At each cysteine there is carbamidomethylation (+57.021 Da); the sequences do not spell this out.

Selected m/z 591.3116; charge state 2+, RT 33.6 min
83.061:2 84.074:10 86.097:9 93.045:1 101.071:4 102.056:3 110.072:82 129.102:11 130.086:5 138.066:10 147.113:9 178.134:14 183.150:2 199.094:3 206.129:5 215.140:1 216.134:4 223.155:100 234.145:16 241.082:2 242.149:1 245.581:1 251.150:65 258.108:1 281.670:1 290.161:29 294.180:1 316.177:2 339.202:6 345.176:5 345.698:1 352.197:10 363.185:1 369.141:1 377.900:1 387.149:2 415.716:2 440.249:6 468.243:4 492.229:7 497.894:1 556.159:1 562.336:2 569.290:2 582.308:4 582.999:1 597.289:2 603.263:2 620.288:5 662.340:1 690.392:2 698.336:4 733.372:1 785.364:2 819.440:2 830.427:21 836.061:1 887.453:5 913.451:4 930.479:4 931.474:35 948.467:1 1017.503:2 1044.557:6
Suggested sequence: HITPLQEQ(+0.98)SK (near certain, 99%)
Chemical formula: C51H84N14O18
Theoretical neutral mass: 1180.6088 Da
Precursor mass error: -0.1 ppm
Explained intensity: 80%
Bonds covered: 9 of 9
Source protein: Peroxisome proliferator-activated receptor gamma (PPARG, P37231)
Protein positions: 294-303
Precursor neutral mass: 1180.609 Da
Order not shown by the fragments: none
Labelled peaks:
mz,ion
86.097,immonium L/I
101.071,immonium Q
102.056,immonium E
110.072,immonium H
129.102,y1-18
130.086,y1-17
147.113,y1
215.140,internal IT
216.134,y2-18
223.155,a2
234.145,y2
242.149,internal LQ
251.150,b2
258.108,internal QE
281.670,b5^2+
339.202,internal PLQ
345.176,y3-18
345.698,b6^2+
352.197,b3
363.185,y3
369.141,internal QEQ(+0.98)-18
387.149,internal QEQ(+0.98)
415.716,y7^2+
440.249,internal TPLQ
468.243,internal PLQE
492.229,y4
562.336,b5
582.308,precursor-18^2+
597.289,internal PLQEQ(+0.98)
603.263,y5-17
620.288,y5
690.392,b6
733.372,y6
819.440,b7
830.427,y7
931.474,y8
1017.503,b9-18
1044.557,y9

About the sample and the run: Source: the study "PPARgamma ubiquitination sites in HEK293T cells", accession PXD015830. The sample was obtained from Homo sapiens. SDS-PAGE gel bands destained, reduced with DTT, alkylated with iodoacetamide, in-gel trypsin digestion, peptides extracted with 60% ACN/0.1% TFA; LC-MS/MS on Q Exactive. Experimental condition: strain: HEK293T. Enzyme: trypsin. The data come from Q Exactive.